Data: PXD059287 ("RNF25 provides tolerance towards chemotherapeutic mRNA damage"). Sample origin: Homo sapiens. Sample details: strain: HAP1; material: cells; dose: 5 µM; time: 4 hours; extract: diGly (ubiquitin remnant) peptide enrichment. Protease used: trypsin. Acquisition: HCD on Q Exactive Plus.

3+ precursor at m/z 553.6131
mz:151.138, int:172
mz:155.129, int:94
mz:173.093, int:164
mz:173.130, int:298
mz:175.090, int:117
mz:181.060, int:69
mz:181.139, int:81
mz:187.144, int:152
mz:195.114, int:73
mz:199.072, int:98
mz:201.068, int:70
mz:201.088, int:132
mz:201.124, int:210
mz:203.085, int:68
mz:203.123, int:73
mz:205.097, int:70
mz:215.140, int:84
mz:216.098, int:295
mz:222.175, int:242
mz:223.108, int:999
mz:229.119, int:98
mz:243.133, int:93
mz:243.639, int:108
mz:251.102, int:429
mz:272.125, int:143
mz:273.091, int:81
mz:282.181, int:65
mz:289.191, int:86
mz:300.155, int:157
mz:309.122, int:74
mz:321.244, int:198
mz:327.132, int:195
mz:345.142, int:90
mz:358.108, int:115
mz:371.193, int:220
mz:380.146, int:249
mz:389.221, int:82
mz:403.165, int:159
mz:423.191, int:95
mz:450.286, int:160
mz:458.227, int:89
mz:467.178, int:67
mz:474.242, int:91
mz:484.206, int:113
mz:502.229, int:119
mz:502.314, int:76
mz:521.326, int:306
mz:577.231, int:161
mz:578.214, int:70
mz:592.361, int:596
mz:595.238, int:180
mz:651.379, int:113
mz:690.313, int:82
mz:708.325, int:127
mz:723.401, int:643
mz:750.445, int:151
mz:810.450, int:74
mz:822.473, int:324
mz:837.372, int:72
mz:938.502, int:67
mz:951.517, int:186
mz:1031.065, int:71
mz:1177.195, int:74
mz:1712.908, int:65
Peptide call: SYESQIEVMAAEVAK(+4.03) 99%
Formula: C71H111[2H]4N17O26S
Calculated mass: 1657.8171 Da
Precursor error: +0.2 ppm
Backbone bonds with an ion: 13 of 14
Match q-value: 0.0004
Residues whose order the peaks leave open: S1-Y2
Annotation:
mz:151.138, int:172, ann:y1
mz:155.129, int:94, ann:?
mz:173.093, int:164, ann:internal-AE-CO
mz:173.130, int:298, ann:?
mz:175.090, int:117, ann:internal-MA-CO
mz:181.060, int:69, ann:?
mz:181.139, int:81, ann:?
mz:187.144, int:152, ann:?
mz:195.114, int:73, ann:?
mz:199.072, int:98, ann:?
mz:201.068, int:70, ann:?
mz:201.088, int:132, ann:internal-AE
mz:201.124, int:210, ann:internal-EV-CO
mz:203.085, int:68, ann:internal-MA
mz:203.123, int:73, ann:?
mz:205.097, int:70, ann:?
mz:215.140, int:84, ann:internal-IE-CO
mz:216.098, int:295, ann:internal-SQ
mz:222.175, int:242, ann:y2
mz:223.108, int:999, ann:a2
mz:229.119, int:98, ann:internal-EV
mz:243.133, int:93, ann:internal-IE
mz:243.639, int:108, ann:?
mz:251.102, int:429, ann:b2
mz:272.125, int:143, ann:internal-AAE
mz:273.091, int:81, ann:?
mz:282.181, int:65, ann:?
mz:289.191, int:86, ann:?
mz:300.155, int:157, ann:internal-AEV
mz:309.122, int:74, ann:?
mz:321.244, int:198, ann:y3
mz:327.132, int:195, ann:internal-ESQ-H2O
mz:345.142, int:90, ann:internal-ESQ
mz:358.108, int:115, ann:?
mz:371.193, int:220, ann:internal-QIE
mz:380.146, int:249, ann:b3
mz:389.221, int:82, ann:?
mz:403.165, int:159, ann:internal-MAAE
mz:423.191, int:95, ann:?
mz:450.286, int:160, ann:y4
mz:458.227, int:89, ann:internal-ESQI
mz:467.178, int:67, ann:b4
mz:474.242, int:91, ann:?
mz:484.206, int:113, ann:?
mz:502.229, int:119, ann:?
mz:502.314, int:76, ann:?
mz:521.326, int:306, ann:y5
mz:577.231, int:161, ann:b5-H2O
mz:578.214, int:70, ann:b5-NH3
mz:592.361, int:596, ann:y6
mz:595.238, int:180, ann:b5
mz:651.379, int:113, ann:?
mz:690.313, int:82, ann:b6-H2O
mz:708.325, int:127, ann:b6
mz:723.401, int:643, ann:y7
mz:750.445, int:151, ann:?
mz:810.450, int:74, ann:?
mz:822.473, int:324, ann:y8
mz:837.372, int:72, ann:b7
mz:938.502, int:67, ann:?
mz:951.517, int:186, ann:y9
mz:1031.065, int:71, ann:?
mz:1177.195, int:74, ann:?
mz:1712.908, int:65, ann:?